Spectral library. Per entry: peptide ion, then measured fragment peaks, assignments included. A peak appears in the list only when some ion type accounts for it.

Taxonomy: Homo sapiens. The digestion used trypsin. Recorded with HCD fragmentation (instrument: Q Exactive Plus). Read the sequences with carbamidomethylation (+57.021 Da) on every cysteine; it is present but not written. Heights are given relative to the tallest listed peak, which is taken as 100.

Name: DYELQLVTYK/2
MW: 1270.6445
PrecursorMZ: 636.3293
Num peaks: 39
101.07 6 imm. Q
102.06 5 imm. E
129.10 13 y1-H2O
130.09 6 y1-NH3
136.08 25 imm. Y
147.11 15 y1
173.13 7 internal VT-CO
201.12 5 internal VT
214.15 2 internal LQ-CO
215.14 7 internal EL-CO
225.12 3 internal EL-H2O
237.12 4 internal TY-CO
242.15 9 internal LQ
243.13 3 internal EL
251.10 100 a2
261.09 3 b2-H2O
265.12 3 internal TY
279.10 25 b2
292.16 2 y2-H2O
293.11 4 internal YE
296.20 2 internal LVT-H2O
310.18 10 y2
314.21 2 internal LVT
341.22 2 internal QLV
353.18 8 internal ELQ-H2O
355.24 3 internal LQL
371.19 4 internal ELQ
408.14 14 b3
411.22 24 y3
484.28 3 internal ELQL
510.29 10 y4
521.23 2 b4
623.38 11 y5
733.42 2 y6-H2O
734.41 7 y6-NH3
751.44 9 y6
864.52 16 y7
975.55 2 y8-H2O
993.56 13 y8
Certainty: 99%

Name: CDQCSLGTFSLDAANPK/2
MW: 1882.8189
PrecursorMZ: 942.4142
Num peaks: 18
101.07 33 imm. Q
120.08 11 imm. F
129.10 18 y1-H2O
133.04 37 a1
147.11 14 y1
201.12 12 internal SL
244.16 55 y2
276.06 32 b2
358.21 17 y3
404.12 79 b3
500.28 18 y5
815.42 36 y8
962.48 18 y9
1063.54 11 y10
1120.56 100 y11
1233.64 12 y12
1320.67 40 y13
1480.71 13 y14
Certainty: 99%

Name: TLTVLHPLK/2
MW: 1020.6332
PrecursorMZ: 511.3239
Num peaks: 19
110.07 31 imm. H
129.10 14 y1-H2O
130.09 5 y1-NH3
147.11 12 y1
187.14 100 a2
215.14 21 b2
260.20 4 y2
298.18 5 b3-H2O
316.19 2 b3
350.22 4 internal VLH
357.25 22 y3
397.25 3 b4-H2O
404.26 2 y7^2
451.27 15 internal TVLH
476.30 5 y4-H2O
494.31 5 y4
607.39 10 y5
706.46 7 y6
807.51 34 y7
Certainty: 99%

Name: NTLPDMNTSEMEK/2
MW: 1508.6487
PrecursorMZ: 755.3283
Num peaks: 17
102.06 5 imm. E
129.10 38 y1-H2O
130.09 18 y1-NH3
147.11 42 y1
188.10 28 a2
198.09 43 b2-H2O
199.07 8 b2-NH3
213.09 18 internal PD
216.10 60 b2
311.17 27 b3-H2O
329.18 5 b3
591.24 24 y10^2
623.27 7 y5
838.36 7 y7
969.40 18 y8
1084.43 9 y9
1181.48 100 y10
Certainty: 99%

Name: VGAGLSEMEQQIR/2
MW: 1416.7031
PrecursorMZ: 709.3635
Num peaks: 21
101.07 32 imm. Q
102.06 8 imm. E
129.10 46 a2
157.10 33 b2
158.09 6 y1-NH3
175.12 56 y1
186.09 26 internal GAG
242.15 9 internal AGL
257.16 6 a4
271.18 19 y2-NH3
285.16 7 b4
288.20 8 y2
299.17 23 internal GAGL
544.32 7 y4
673.36 21 y5
700.36 7 parent-H2O^2
804.40 46 y6
933.45 37 y7
1020.48 100 y8
1133.56 9 y9
1190.58 24 y10
Certainty: 90%